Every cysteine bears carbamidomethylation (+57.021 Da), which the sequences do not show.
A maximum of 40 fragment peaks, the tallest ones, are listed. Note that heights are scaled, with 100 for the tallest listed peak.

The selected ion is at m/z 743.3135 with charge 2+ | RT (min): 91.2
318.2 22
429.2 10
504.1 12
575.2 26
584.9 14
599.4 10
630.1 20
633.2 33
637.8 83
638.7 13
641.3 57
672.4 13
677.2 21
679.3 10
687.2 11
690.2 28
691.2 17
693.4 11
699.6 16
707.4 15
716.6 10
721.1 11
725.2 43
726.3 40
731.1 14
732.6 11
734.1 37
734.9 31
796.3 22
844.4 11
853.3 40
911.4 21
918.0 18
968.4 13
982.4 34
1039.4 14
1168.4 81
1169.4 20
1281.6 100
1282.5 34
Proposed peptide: EM[Oxidation]NIADYDAELW
Confidence: very strong, 99%
Modified residues: oxidation on M2; Molecular formula: C65H92N14O24S; Theoretical neutral mass: 1484.6130 Da; Precursor error: -0.3 ppm; Intensity explained: 54%; Cleavages seen: 8 of 11; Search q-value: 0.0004; Protein match: Serine hydroxymethyltransferase (glyA, Q8XA55); Taxon: Escherichia coli; Neutral mass: 1484.612 Da; Peptide ends: one end was not made by the enzyme; Order not shown by the fragments: E1-I4
Assigned peaks:
y(2)	318.2
y(3)-H2O	429.2
b(4)	504.1
b(5)	575.2
y(5)	633.2
b(6)	690.2
b(6) M+1	691.2
precursor-H2O++	734.1
y(6)	796.3
b(7)	853.3
y(7)	911.4
b(8)	968.4
y(8)	982.4
b(9)	1039.4
b(10)	1168.4
b(10) M+1	1169.4
b(11)	1281.6
b(11) M+1	1282.5

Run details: Sample: Escherichia coli. Conditions of this sample: method: C18 nanoLC, Orbitrap Fusion Lumos, positive mode, DDA CID. Peptides were generated by digestion with trypsin. The data were collected using CID fragmentation. Low-resolution MS/MS; allow 0.5 m/z on fragment masses.